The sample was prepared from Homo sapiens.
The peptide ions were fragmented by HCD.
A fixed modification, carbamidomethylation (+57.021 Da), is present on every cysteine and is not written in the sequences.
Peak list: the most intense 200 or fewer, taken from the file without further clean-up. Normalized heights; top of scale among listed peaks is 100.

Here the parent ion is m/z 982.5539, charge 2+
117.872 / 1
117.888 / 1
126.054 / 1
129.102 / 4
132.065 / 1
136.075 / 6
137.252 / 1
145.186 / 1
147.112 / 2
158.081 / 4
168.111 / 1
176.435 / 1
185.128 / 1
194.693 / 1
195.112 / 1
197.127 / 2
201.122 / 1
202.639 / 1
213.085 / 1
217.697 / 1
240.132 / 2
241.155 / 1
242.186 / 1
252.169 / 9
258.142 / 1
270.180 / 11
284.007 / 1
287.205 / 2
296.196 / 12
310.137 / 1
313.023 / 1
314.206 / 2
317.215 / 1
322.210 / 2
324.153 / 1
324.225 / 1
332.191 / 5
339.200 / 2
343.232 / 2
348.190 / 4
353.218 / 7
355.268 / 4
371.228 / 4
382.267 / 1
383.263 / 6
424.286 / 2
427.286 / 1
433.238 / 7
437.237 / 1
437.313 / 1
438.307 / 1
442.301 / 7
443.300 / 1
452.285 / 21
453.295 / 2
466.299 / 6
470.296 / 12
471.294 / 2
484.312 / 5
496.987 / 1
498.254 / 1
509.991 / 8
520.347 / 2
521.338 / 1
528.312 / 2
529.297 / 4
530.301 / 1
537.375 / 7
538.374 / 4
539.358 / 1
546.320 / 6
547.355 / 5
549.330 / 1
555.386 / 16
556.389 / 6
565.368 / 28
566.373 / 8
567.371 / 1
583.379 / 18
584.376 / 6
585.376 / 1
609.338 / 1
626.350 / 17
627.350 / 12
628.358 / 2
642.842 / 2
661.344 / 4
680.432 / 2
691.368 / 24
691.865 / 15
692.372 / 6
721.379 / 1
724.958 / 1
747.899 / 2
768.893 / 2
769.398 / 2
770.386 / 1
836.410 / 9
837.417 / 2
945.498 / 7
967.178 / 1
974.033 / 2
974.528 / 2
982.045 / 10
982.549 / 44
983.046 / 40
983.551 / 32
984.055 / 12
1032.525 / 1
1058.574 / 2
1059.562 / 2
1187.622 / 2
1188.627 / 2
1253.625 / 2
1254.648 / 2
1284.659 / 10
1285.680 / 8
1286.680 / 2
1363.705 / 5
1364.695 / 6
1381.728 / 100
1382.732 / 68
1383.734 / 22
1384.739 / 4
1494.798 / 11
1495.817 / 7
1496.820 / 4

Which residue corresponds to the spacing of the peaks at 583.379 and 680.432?
They sit 97.053 apart, and that matches proline (P) (residue mass 97.053).

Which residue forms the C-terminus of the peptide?
Lysine (K)

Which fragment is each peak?
y1 (147.112) | y3 (332.191) | y4 (433.238) | y5 (546.320) | y6 (661.344) | y9 (945.498) | y10 (1058.574) | y11 (1187.622) | y12 (1284.659) | y12++ (642.842) | y13 (1381.728) | y13++ (691.368) | y14 (1494.798) | y14++ (747.899) | b5 (583.379) | b6 (680.432) | y1-H2O (129.102) | y2-NH3 (258.142) | y5-H2O (528.312) | y5-NH3 (529.297) | y13-H2O (1363.705) | y13-NH3 (1364.695) | b5-H2O (565.368) | parent-NH3++ (974.033) | internal LTV-H2O (296.196) | internal LTV (314.206) | internal PPE (324.153) | internal LTVL (427.286) | internal LPPE (437.237) | y5-NH3 isotope (530.301) | b5-H2O isotope (566.373) | y13++ isotope (691.865) | y13++ 2nd isotope (692.372) | parent-NH3++ isotope (974.528) | y11 isotope (1188.627) | y13 isotope (1382.732) | y13 2nd isotope (1383.734) | y13 3rd isotope (1384.739)

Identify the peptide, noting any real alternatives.
RLTVLPPELGNLDLTGQK
Certainty: fairly confident, 90%

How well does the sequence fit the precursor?
The error is -8.6 ppm relative to the theoretical m/z of 982.5624.

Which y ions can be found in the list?
y1, y3, y4, y5, y6, y9, y10, y11, y12, y13 and y14.

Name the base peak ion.
m/z 1381.728 is due to y13, that is, the last 13 residues (PPELGNLDLTGQK), charge 1+.